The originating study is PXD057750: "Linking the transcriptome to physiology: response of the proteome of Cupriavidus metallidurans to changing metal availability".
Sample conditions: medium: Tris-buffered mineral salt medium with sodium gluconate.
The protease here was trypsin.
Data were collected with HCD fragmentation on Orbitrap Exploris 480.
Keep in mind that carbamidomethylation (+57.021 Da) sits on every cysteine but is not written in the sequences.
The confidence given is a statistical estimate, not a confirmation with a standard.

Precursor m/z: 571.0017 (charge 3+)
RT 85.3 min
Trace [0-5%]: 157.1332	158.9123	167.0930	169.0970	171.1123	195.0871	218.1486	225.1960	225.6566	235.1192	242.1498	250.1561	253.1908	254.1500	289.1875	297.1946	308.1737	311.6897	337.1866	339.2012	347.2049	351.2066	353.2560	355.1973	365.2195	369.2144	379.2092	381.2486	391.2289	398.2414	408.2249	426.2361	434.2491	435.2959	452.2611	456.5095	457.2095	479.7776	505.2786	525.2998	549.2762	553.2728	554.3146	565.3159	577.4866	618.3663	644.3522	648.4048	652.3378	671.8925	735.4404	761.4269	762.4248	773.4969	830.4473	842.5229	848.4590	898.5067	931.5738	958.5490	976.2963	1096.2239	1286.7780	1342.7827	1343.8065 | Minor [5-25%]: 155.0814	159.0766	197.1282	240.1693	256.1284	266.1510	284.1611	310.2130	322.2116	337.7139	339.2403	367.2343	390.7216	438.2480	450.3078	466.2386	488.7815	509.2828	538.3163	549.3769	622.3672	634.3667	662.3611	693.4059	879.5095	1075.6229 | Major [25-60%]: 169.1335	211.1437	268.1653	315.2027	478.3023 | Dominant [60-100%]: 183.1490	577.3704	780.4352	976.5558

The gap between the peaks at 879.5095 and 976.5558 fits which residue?
They sit 97.0463 apart, and that matches proline (P) (residue mass 97.0528).

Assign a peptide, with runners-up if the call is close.
SAPIGPIVPVSAIGHPAK [high]

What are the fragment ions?
976.5558 -> y10, 780.4352 -> y8, 577.3704 -> int. PIGPIV, 268.1653 -> int. PIG, 478.3023 -> int. PIGPI, 315.2027 -> y3, 509.2828 -> y5, 488.7815 -> y10++, 622.3672 -> y6, 879.5095 -> y9, 367.2343 -> int. GPIV, 159.0766 -> b2, 693.4059 -> y7, 256.1284 -> b3, 310.2130 -> int. PIV, 1075.6229 -> y11, 284.1611 -> int. PVS, 266.1510 -> int. PVS-H2O, 538.3163 -> y11++, 390.7216 -> y8++, 452.2611 -> y4, 1342.7827 -> y14, 958.5490 -> y10-H2O, 408.2249 -> b5-H2O, 762.4248 -> y8-H2O, 365.2195 -> int. PIGP, 218.1486 -> y2, 434.2491 -> y4-H2O, 355.1973 -> int. PVSA, 426.2361 -> b5, 311.6897 -> y6++, 735.4404 -> b8, 525.2998 -> int. PVSAIG, 379.2092 -> int. AIGH, 618.3663 -> b7-H2O, 398.2414 -> a5, 308.1737 -> int. IGH, 479.7776 -> y10-H2O++, 242.1498 -> int. AIG, 351.2066 -> b4-H2O, 297.1946 -> y3-H2O, 505.2786 -> b6-H2O, 347.2049 -> y7++, 671.8925 -> y14++, 369.2144 -> b4, 381.2486 -> int. IGPI, 339.2012 -> int. APIG

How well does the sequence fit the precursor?
The m/z calculates to 571.0016, so the error is +0.3 ppm.